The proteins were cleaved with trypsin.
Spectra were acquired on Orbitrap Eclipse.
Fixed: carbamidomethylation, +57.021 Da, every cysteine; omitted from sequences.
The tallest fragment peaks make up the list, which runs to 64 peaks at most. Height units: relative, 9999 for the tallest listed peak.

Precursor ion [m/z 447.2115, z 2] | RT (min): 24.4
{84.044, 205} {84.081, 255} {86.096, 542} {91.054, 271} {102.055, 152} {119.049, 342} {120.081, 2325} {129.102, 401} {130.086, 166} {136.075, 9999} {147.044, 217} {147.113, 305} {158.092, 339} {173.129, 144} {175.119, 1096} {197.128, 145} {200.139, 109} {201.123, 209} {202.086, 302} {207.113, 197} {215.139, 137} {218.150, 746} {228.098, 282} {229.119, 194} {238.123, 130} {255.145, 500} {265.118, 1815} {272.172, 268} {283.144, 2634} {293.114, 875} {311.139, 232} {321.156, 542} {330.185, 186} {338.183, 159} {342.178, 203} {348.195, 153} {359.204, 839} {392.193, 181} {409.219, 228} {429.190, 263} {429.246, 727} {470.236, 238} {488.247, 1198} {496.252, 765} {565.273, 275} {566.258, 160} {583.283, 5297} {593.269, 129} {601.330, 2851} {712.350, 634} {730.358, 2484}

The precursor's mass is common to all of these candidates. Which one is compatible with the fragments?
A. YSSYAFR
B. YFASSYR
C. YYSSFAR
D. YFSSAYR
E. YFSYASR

D
Matching the b and y ions to the spectrum gives 2 for A, 5 for B, 2 for C, 7 for D and 5 for E.

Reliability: 99%
Matched peaks: immonium F 120.081; immonium Y 136.075; y1-NH3 158.092; y1 175.119; a2 283.144; b2 311.139; y2-NH3 321.156; y2 338.183; y3-NH3 392.193; y3 409.219; y4 496.252; y5-H2O 565.273; y5-NH3 566.258; y5 583.283; y6 730.358